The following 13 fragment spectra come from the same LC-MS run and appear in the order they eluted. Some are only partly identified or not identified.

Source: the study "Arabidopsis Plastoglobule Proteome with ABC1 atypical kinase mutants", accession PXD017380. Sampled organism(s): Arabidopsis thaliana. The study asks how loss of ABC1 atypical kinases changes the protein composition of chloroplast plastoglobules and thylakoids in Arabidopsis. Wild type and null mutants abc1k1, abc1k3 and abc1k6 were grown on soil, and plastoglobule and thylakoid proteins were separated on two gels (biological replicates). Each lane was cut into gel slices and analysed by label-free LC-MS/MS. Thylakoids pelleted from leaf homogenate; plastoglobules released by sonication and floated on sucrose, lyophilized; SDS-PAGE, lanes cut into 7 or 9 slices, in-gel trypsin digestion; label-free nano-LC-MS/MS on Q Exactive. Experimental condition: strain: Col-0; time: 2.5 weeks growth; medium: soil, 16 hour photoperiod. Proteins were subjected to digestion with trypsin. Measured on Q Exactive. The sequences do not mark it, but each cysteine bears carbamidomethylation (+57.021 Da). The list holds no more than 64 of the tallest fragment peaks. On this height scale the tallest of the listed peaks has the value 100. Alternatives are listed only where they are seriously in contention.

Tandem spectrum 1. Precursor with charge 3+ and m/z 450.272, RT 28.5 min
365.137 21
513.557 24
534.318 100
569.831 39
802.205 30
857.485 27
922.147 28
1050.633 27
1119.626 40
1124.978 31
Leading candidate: IPAPLDTAGKPLR (confidence 90%)
Formula: C61H105N17O17 | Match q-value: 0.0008 | Measured neutral mass: 1347.794 Da | Order not fixed by the main ion series: I1-P2, P4-L5, D6-R13
Peak annotations:
m/z 534.318: y10^2
m/z 569.831: y11^2
m/z 857.485: y8

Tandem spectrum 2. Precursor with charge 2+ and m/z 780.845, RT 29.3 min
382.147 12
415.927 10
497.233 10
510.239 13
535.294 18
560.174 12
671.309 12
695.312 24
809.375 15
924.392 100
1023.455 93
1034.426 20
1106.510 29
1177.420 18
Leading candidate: GVSFM(ox)VDNCSTTAR (confidence 90%)
Formula: C62H101N19O24S2 | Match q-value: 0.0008 | Measured neutral mass: 1559.675 Da | Order not fixed by the main ion series: G1-M5, D7-N8, S10-R14
Peak annotations:
m/z 924.392: y8
m/z 1023.455: y9
m/z 695.312: y6
m/z 535.294: y5

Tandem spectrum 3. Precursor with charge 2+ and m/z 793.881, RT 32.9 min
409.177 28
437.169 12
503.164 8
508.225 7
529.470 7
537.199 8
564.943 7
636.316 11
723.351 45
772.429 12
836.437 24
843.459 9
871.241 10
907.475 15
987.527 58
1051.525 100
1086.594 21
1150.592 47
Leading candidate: DTGYVGSALSSNM(ox)IR (confidence 90%)
Formula: C65H107N19O25S | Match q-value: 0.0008 | Measured neutral mass: 1585.747 Da | Order not fixed by the main ion series: D1-Y4, G6-S7, S11-R15
Peak annotations:
m/z 1051.525: y10
m/z 987.527: y10-64
m/z 1150.592: y11
m/z 723.351: y6
m/z 836.437: y7
m/z 1086.594: y11-64
m/z 907.475: y8
m/z 437.169: b4
m/z 636.316: y5

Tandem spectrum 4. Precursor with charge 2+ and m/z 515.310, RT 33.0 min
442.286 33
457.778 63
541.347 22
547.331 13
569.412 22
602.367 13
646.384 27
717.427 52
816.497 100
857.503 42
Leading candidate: NVVAVGVFPK (confidence 90%)
Formula: C49H80N12O12 | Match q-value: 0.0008 | Measured neutral mass: 1028.605 Da | Order not fixed by the main ion series: N1-V2, G6-K10
Peak annotations:
m/z 816.497: y8
m/z 717.427: y7
m/z 646.384: y6
m/z 547.331: y5

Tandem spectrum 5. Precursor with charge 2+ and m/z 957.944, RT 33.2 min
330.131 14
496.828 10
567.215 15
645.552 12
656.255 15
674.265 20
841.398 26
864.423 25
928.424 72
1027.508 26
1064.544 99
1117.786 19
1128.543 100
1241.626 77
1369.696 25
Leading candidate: EAEESGAITVSGSEM(ox)FVR (confidence 90%)
Formula: C79H127N21O32S | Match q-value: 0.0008 | Measured neutral mass: 1913.873 Da | Order not fixed by the main ion series: E1-E3, E4-S5, G6-A7, T9-V10, G12-R18
Peak annotations:
m/z 1128.543: y10
m/z 1064.544: y10-64
m/z 1241.626: y11
m/z 928.424: y8
m/z 841.398: y7
m/z 1369.696: y13
m/z 864.423: y8-64
m/z 674.265: b7
m/z 656.255: b7-18
m/z 330.131: b3

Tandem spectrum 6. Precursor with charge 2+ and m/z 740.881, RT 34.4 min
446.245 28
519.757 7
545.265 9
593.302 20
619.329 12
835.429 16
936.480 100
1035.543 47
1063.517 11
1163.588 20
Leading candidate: VAM(ox)QVTELFPSSR (confidence 90%)
Formula: C64H105N17O21S | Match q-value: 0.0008 | Measured neutral mass: 1479.747 Da | Order not fixed by the main ion series: V1-M3, E7-L8, F9-R13
Peak annotations:
m/z 936.480: y8
m/z 1035.543: y9
m/z 593.302: y5
m/z 1163.588: y10
m/z 835.429: y7
m/z 545.265: b5

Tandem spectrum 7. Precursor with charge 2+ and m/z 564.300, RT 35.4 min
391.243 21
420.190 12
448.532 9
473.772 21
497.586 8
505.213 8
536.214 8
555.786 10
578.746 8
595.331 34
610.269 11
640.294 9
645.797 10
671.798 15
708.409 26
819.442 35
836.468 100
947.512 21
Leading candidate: YQQIGFFPK (confidence 90%)
Formula: C56H78N12O13 | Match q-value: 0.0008 | Measured neutral mass: 1126.585 Da | Order not fixed by the main ion series: Y1-Q2, G5-K9
Peak annotations:
m/z 836.468: y7
m/z 819.442: y7-17
m/z 595.331: y5
m/z 708.409: y6
m/z 947.512: y8-17
m/z 420.190: b3
m/z 555.786: precursor-17^2

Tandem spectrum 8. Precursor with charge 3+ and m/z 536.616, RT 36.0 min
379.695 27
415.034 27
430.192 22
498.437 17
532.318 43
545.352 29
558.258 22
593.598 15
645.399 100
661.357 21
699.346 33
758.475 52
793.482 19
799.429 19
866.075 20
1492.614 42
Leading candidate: SVNEQYEILNSAIK (confidence 90%)
Formula: C70H114N18O25 | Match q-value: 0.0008 | Measured neutral mass: 1606.826 Da | Order not fixed by the main ion series: S1-E4, Y6-E7, N10-K14
Peak annotations:
m/z 645.399: y6
m/z 758.475: y7
m/z 532.318: y5
m/z 430.192: b4
m/z 558.258: b5

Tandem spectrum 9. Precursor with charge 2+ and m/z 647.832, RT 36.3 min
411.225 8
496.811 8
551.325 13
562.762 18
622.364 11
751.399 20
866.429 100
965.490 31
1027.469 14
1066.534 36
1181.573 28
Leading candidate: LDTVDEASGFLK (confidence 99%)
Formula: C57H91N13O21 | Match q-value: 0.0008 | Measured neutral mass: 1293.649 Da | Order not fixed by the main ion series: S8-K12
Peak annotations:
m/z 866.429: y8
m/z 1066.534: y10
m/z 965.490: y9
m/z 1181.573: y11
m/z 751.399: y7
m/z 551.325: y5
m/z 622.364: y6
m/z 411.225: b4-18

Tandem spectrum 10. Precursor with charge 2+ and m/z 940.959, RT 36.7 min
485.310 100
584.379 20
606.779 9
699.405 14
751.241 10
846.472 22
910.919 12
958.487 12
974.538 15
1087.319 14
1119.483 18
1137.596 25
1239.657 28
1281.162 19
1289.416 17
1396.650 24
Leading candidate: AVGEDGNTYQFDVPQIK (confidence 90%)
Formula: C83H125N21O29 | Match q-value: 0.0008 | Measured neutral mass: 1879.903 Da | Order not fixed by the main ion series: A1-T8, P14-K17
Peak annotations:
m/z 485.310: y4
m/z 1137.596: y9
m/z 846.472: y7
m/z 584.379: y5
m/z 974.538: y8
m/z 699.405: y6

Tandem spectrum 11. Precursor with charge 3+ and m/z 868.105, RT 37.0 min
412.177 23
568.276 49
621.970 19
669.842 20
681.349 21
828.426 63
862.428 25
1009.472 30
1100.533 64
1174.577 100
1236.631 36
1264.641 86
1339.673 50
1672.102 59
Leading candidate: GVVFTTDRPYQPGEQVFISYGNK (confidence 60%)
Measured neutral mass: 2601.293 Da
Peak annotations:
m/z 1264.641: b11
m/z 1100.533: y19^2
m/z 828.426: y7
m/z 568.276: y5
m/z 862.428: precursor-17^3
m/z 681.349: y6
m/z 669.842: y12^2

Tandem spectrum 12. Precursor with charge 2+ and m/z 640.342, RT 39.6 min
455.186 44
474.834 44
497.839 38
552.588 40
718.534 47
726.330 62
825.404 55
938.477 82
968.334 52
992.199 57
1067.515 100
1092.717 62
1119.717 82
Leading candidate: LVELVTDGFMR (confidence 90%)
Formula: C57H94N14O17S | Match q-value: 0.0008 | Measured neutral mass: 1278.669 Da | Order not fixed by the main ion series: L1-V2, T6-R11
Peak annotations:
m/z 1067.515: y9
m/z 938.477: y8
m/z 726.330: y6
m/z 825.404: y7

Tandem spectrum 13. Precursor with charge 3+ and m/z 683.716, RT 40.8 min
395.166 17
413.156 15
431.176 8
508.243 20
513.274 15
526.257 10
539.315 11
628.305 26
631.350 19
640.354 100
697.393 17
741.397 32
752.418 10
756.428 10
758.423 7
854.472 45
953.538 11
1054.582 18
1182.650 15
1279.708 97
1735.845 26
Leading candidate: EAETLLLPGATVLLDGAHTK (confidence 90%)
Formula: C91H153N23O30 | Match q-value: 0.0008 | Measured neutral mass: 2048.126 Da | Order not fixed by the main ion series: E1-T4, G9-A10, G16-K20
Peak annotations:
m/z 640.354: y13^2
m/z 1279.708: y13
m/z 854.472: y8
m/z 741.397: y7
m/z 628.305: y6
m/z 631.350: y13-18^2
m/z 1054.582: y10
m/z 513.274: y5
m/z 1182.650: y12
m/z 539.315: int PGATVL
m/z 953.538: y9
m/z 752.418: b7-18
m/z 526.257: b5-18
m/z 431.176: b4